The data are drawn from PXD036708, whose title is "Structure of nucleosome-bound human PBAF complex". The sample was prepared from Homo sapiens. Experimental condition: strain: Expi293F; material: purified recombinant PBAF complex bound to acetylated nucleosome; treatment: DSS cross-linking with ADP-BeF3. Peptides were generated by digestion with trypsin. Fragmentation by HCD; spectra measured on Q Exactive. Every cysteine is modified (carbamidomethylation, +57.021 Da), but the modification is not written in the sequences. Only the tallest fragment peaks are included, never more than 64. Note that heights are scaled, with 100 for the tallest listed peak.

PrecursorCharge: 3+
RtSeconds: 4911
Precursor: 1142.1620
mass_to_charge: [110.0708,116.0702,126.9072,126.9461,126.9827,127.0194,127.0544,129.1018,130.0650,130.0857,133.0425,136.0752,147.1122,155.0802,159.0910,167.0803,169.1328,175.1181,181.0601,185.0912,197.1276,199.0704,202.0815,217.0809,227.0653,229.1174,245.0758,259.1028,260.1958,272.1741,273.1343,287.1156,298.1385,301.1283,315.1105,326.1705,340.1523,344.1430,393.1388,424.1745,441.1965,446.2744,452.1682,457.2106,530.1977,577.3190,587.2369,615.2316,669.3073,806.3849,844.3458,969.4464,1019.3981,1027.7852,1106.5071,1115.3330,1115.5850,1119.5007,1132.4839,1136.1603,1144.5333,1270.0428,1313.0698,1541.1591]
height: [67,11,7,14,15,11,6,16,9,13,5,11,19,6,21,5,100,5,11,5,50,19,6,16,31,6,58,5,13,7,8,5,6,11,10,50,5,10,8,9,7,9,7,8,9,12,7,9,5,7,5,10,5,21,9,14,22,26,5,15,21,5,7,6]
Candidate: EDVPVEMSNGEPGCHYFEQLHYNDMWLK
Probability: 0.90
Modified residues: only the fixed ones
Monoisotopic mass: 3423.4635 Da
Error: +0.2 ppm
Backbone bonds with an ion: 13 of 27
Protein: Protein polybromo-1 (PBRM1, Q86U86)
Protein's organism: Homo sapiens
Precursor neutral mass: 3423.464 Da
Residues the ladder does not order: E1-D2, V5-E6, S8-E11, P12-L20, N23-D24
Identified fragments: H immonium (110.0708) | y1-H2O (129.1018) | y1-NH3 (130.0857) | C(cam) immonium (133.0425) | Y immonium (136.0752) | y1 (147.1122) | W immonium (159.0910) | a2 (217.0809) | b2-H2O (227.0653) | b2 (245.0758) | internal-SNG (259.1028) | y2 (260.1958) | internal-PGC (315.1105) | internal-PVE (326.1705) | b3 (344.1430) | internal-YND (393.1388) | b4 (441.1965) | y3 (446.2744) | internal-PGCH (452.1682) | internal-PVEM (457.2106) | internal-HYND (530.1977) | y4 (577.3190) | internal-PGCHY (615.2316) | b6 (669.3073) | y6 (806.3849) | y7 (969.4464) | y25^3 (1027.7852) | y8 (1106.5071) | y17^2 (1119.5007) | precursor-H2O^3 (1136.1603) | y21^2 (1313.0698) | y25^2 (1541.1591)